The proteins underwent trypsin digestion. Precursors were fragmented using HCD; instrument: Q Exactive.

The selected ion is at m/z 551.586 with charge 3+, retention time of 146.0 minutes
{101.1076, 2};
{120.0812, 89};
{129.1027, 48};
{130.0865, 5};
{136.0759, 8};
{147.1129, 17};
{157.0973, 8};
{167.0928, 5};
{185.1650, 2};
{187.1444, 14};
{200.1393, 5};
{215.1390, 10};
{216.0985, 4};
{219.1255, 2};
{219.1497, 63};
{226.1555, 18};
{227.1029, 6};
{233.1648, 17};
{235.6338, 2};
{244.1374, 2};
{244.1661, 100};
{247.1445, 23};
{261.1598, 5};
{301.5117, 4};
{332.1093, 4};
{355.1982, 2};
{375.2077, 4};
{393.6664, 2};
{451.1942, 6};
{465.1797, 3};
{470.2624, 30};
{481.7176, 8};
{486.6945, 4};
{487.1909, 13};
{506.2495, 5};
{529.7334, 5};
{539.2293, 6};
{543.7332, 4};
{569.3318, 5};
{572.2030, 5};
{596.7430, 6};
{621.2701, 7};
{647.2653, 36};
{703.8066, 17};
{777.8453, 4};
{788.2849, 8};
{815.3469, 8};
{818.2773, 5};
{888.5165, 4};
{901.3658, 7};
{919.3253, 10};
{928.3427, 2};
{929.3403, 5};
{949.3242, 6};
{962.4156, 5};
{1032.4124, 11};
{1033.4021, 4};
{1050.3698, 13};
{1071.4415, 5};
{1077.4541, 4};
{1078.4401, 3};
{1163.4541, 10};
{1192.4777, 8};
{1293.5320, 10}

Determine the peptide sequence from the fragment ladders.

In neutral form, the 3+ precursor at m/z 551.586 has a mass of 1651.736 Da.

y-ion ladder, read starting at the C-terminus, from H2O plus a proton (19.018):
y1 147.1129: +128.0951 = K
y2 244.1661: +97.0532 = P
y3 375.2077: +131.0416 = M
y4 506.2495: +131.0418 = M
y5 621.2701: +115.0206 = D
y6 815.3469: +194.0768 = H(+57.02)
y7 962.4156: +147.0687 = F
y8 1077.4541: +115.0385 = D
y9 1192.4777: +115.0236 = D
y10 1293.5320: +101.0543 = T
Last y -> MH+ (whole peptide): 359.21 = a stretch that the mass alone does not identify

These steps get as far as [359.21 Da]TDDFH(cam)DMMPK, leaving the gaps open.

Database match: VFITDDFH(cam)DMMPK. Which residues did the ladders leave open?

Gap 359.21 -> VFI (359.221)
Whole peptide: calculated 1651.737 Da, measured 1651.736.

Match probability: 90%
Peak annotations:
ion	m/z
y2	244.1661
immonium F	120.0812
a2	219.1497
y1-H2O	129.1027
y10^2	647.2653
b2	247.1445
y2-H2O	226.1555
y1	147.1129
y11^2	703.8066
int. FI-CO	233.1648
int. IT-CO	187.1444
y10	1293.5320
int. IT	215.1390
y6	815.3469
y7^2	481.7176
y9	1192.4777
y5	621.2701
y9^2	596.7430
y8^2	539.2293
y1-NH3	130.0865
int. FI	261.1598
y7	962.4156
y4	506.2495
y3	375.2077
int. TDD	332.1093
y8	1077.4541
immonium K	101.1076